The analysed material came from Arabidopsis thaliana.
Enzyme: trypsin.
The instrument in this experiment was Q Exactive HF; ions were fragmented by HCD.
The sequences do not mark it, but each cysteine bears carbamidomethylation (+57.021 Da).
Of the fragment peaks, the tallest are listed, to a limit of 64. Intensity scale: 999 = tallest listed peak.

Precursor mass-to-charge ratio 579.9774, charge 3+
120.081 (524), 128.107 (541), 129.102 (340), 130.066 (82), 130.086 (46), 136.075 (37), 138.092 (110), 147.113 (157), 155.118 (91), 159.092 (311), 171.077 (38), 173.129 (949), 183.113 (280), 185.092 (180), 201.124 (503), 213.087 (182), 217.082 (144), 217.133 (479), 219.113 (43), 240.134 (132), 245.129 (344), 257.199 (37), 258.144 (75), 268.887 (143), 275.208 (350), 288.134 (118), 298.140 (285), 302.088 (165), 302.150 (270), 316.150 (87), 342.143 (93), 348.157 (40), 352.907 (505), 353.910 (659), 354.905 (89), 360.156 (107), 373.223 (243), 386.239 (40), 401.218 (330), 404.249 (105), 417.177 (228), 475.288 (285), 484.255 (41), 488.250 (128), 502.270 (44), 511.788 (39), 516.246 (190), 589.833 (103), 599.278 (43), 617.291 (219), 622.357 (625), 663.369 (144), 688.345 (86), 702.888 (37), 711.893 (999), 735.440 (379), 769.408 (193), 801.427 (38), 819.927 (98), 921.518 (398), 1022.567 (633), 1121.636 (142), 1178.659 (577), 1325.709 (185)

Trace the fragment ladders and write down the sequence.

The precursor's neutral mass is 1736.910 Da, given m/z 579.9774 and charge 3+.

From the C-terminus, the y series, with water plus one proton (19.018) as its origin:
y1 147.113: +128.095 = K
y2 275.208: +128.095 = K
y3 404.249: +129.041 = E
y4 475.288: +71.039 = A
y5 622.357: +147.069 = F
y6 735.440: +113.083 = L/I
y7 921.518: +186.078 = W
y8 1022.567: +101.049 = T
y9 1121.636: +99.069 = V
y10 1178.659: +57.023 = G
From the end of the y ladder to the whole peptide (MH+): 559.26 = a gap, not read here

b ladder from the N-terminus, baseline proton = 1.007:
b2 201.124: +200.117 = a mass that would fit L/I + S, or T + V
b3 316.150: +115.026 = D
b ion 617.291: +301.141 = a gap, not read here

The complement of y 1178.659 lies 244.12 from b 316.150: a mass that would fit F + P, or L/I + M

What the steps support is [200.117 Da]D[244.12 Da]GVTWLFAEKK; they leave the rest open. Any L could be I.

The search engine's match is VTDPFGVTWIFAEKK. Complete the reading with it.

Gap 200.117 -> VT (200.116)
Gap 244.12 -> PF (244.121)
Total: 1736.914 Da calculated, 1736.910 Da from the precursor.

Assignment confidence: 0.99
Annotated peaks: 120.08 -> F immonium, 129.10 -> y1-H2O, 130.09 -> y1-NH3, 147.11 -> y1, 159.09 -> W immonium, 173.13 -> a2, 183.11 -> b2-H2O, 185.09 -> DP-CO internal, 201.12 -> b2, 213.09 -> DP internal, 217.08 -> TD internal, 217.13 -> PF-CO internal, 219.11 -> FA internal, 240.13 -> EK-H2O internal, 245.13 -> PF internal, 257.20 -> y2-H2O, 258.14 -> EK internal, 275.21 -> y2, 288.13 -> TW internal, 298.14 -> b3-H2O, 302.15 -> PFG internal, 316.15 -> b3, 348.16 -> FAE internal, 360.16 -> DPF internal, 386.24 -> y3-H2O, 401.22 -> TWI internal, 404.25 -> y3, 417.18 -> DPFG internal, 475.29 -> y4, 502.27 -> PFGVT internal, 511.79 -> y8 2+, 589.83 -> y10 2+, 599.28 -> b6-H2O, 617.29 -> b6, 622.36 -> y5, 663.37 -> y11 2+, 688.35 -> PFGVTW internal, 702.89 -> y12-H2O 2+, 711.89 -> y12 2+, 735.44 -> y6, 769.41 -> y13 2+, 819.93 -> y14 2+, 921.52 -> y7, 1022.57 -> y8, 1121.64 -> y9, 1178.66 -> y10